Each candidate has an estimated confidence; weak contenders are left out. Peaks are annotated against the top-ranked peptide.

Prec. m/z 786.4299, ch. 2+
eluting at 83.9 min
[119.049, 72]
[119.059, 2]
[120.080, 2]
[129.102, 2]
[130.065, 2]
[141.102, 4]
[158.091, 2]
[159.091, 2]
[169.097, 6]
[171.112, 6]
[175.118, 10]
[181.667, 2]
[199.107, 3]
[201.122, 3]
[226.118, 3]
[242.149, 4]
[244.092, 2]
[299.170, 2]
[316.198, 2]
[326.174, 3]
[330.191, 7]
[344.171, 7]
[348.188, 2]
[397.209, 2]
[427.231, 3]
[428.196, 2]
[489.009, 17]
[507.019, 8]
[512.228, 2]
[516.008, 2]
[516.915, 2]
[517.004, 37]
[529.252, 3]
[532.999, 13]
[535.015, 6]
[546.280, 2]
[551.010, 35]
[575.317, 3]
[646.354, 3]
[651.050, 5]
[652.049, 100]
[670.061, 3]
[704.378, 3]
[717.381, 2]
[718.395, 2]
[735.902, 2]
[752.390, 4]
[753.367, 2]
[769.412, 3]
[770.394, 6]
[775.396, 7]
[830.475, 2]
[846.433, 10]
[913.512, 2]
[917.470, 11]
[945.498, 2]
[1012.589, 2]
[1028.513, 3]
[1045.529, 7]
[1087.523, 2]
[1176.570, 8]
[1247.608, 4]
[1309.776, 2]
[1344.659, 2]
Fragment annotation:
y4 348.188
y7 646.354
y9 830.475
y15++ 735.902
b2 199.107
b4 397.209
y1-H2O 129.102
y10-CH4SO 913.512
a2 171.112
Top candidate: TPPTVVM[+15.9949]LAGLQGSGK [0.90]
Modifications: oxidation on M7; Elemental formula: C68H118N18O22S; Mass error: +4.0 ppm; Share of listed intensity explained: 5%; From protein: Signal recognition particle protein (ffh, P9WGD7); Residues: 98-113
Probably co-isolated: DLPAMQAAAETAVER/2 at m/z 786.89, with y1 175.118, b3 326.174, y5 575.317, y7 775.396, y8 846.433, y9 917.470, y10 1045.529, y11 1176.570, y12 1247.608, y13 1344.659

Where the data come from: Sample source (organism): Mycobacterium tuberculosis H37Rv. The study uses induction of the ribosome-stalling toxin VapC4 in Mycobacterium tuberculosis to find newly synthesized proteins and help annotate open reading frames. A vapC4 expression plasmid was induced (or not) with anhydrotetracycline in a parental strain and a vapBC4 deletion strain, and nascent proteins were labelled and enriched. Enzyme used for proteolysis: trypsin. The experiment used Orbitrap Eclipse as its mass spectrometer.